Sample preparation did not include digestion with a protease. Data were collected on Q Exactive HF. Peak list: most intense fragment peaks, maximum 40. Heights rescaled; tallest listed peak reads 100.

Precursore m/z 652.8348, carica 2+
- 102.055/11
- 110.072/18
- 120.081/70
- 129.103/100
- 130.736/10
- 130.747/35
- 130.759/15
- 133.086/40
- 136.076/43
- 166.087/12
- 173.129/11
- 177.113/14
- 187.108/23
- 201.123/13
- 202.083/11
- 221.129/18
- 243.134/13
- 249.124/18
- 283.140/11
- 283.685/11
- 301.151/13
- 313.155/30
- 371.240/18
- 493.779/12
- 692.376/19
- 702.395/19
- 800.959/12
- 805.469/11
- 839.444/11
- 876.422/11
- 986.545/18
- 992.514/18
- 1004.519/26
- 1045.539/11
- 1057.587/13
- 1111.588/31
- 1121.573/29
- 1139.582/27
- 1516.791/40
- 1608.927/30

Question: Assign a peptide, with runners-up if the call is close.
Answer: NSVKQYSGKFF
Chance of being right: 0.99

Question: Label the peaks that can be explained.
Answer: y1+ (166.087); y2+ (313.155); y7+ (876.422); y8+ (1004.519); b2+ (202.083); b3+ (301.151); b9+ (992.514); b10+ (1139.582); b3-H2O+ (283.140); b10-H2O+ (1121.573); a10+ (1111.588); imm F (120.081); imm Y (136.076)

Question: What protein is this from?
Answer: Heterogeneous nuclear ribonucleoprotein K (HNRNPK, P61978), residues 453 to 463.

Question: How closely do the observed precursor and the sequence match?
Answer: The m/z should be 652.8353 in theory, so the error is -0.8 ppm.